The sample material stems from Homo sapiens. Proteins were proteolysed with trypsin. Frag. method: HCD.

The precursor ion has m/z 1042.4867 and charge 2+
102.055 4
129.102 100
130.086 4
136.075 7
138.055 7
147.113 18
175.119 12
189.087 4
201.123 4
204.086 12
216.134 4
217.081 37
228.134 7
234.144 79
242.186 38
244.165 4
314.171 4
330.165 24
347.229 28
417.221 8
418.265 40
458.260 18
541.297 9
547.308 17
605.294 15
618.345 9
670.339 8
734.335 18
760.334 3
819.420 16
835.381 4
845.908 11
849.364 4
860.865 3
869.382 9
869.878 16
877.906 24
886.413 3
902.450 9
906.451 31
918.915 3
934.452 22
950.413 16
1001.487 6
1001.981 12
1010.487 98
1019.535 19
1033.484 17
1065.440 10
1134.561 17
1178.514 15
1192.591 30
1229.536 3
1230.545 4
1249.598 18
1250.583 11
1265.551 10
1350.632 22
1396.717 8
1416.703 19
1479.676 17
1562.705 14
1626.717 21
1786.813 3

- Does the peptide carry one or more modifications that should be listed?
  Yes. The peptide carries the following: oxidation on M5.

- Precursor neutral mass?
  Using (m/z − 1.00728) × 2, the mass is 2082.959 Da.

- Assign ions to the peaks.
  147.113 y1 +K, 234.144 y2 +S, 347.229 y3 +I, 418.265 y4 +A, 547.308 y5 +E, 618.345 y6 +A, 819.420 y8 +SN, 906.451 y9 +S, 1019.535 y10 +L, 1134.561 y11 +D, 1249.598 y12 +D, 1350.632 y13 +T, 1479.676 y14 +E, 1626.717 y15 +M(+15.99), 877.906 y16(2+) +K, 934.452 y17(2+) +L, 217.081 b2 +SE, 330.165 b3 +L, 458.260 b4 +K, 605.294 b5 +M(+15.99), 734.335 b6 +E, 835.381 b7 +T, 950.413 b8 +D, 1065.440 b9 +D, 1178.514 b10 +L, 1265.551 b11 +S, 869.382 b16(2+), 129.102 y1-H2O, 130.086 y1-NH3, 216.134 y2-H2O, 1562.705 y15-CH4SO, 845.908 y16-CH4SO(2+), 902.450 y17-CH4SO(2+), 541.297 b5-CH4SO, 670.339 b6-CH4SO, 886.413 b8-CH4SO, 760.334 b14-H2O(2+), 860.865 b16-NH3(2+), 189.087 a2, 1010.487 precursor-CH4SO(2+), 1033.484 precursor-H2O(2+), 201.123 internal LS, 242.186 internal LK, 314.171 internal EAI, 102.055 Imm-E, 869.878 b16(2+) M+1

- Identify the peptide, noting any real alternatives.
  1) SELKM(+15.99)ETDDLSSNAEAISK - 0.99

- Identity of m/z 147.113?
  m/z 147.113 is identified as y1, representing the last residue (K), charge 1+.